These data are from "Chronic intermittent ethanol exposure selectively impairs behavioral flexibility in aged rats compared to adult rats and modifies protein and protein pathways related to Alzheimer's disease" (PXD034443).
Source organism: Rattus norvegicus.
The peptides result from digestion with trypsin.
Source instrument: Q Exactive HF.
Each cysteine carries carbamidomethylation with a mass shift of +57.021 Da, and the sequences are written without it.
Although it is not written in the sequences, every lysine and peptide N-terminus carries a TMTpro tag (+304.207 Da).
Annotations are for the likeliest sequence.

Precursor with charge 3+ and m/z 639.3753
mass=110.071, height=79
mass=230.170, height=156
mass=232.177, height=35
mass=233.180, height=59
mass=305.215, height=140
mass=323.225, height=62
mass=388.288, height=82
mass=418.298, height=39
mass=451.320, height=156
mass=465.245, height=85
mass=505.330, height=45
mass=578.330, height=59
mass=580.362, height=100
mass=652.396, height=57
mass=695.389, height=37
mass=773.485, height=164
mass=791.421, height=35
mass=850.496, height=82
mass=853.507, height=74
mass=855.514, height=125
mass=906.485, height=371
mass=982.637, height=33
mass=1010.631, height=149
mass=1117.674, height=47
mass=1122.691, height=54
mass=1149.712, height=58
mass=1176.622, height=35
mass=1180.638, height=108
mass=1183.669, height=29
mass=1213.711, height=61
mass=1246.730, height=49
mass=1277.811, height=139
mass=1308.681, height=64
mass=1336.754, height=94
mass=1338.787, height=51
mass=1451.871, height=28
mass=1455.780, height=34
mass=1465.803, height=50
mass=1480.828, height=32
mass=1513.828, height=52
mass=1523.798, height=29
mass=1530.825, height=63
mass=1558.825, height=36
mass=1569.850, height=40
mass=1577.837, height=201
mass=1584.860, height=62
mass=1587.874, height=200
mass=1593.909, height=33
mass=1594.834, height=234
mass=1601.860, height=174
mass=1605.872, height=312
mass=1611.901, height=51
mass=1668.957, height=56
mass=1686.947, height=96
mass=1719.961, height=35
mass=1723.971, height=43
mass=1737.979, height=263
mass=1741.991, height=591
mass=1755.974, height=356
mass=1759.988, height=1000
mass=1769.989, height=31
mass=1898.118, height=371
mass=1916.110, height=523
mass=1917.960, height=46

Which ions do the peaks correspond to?
451.32 y1+ +K, 580.36 y2+ +E, 695.39 y3+ +D, 906.49 y5+ +PN, 1338.79 y6+ +K, 1451.87 y7+ +I, 465.25 b1+ +C, 578.33 b2+ +I, 1010.63 b3+ +K, 1336.75 b6+ +PND, 1465.80 b7+ +E, 791.42 y4-H2O+, 982.64 a3+, 1916.11 parent+, 305.22 tag ion

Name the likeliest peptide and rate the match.
CIKPNDEK (99%)

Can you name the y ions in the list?
y1, y2, y3, y5, y6 and y7.

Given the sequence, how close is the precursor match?
The theoretical value, m/z 639.3746, yields a relative error of +1.1 ppm.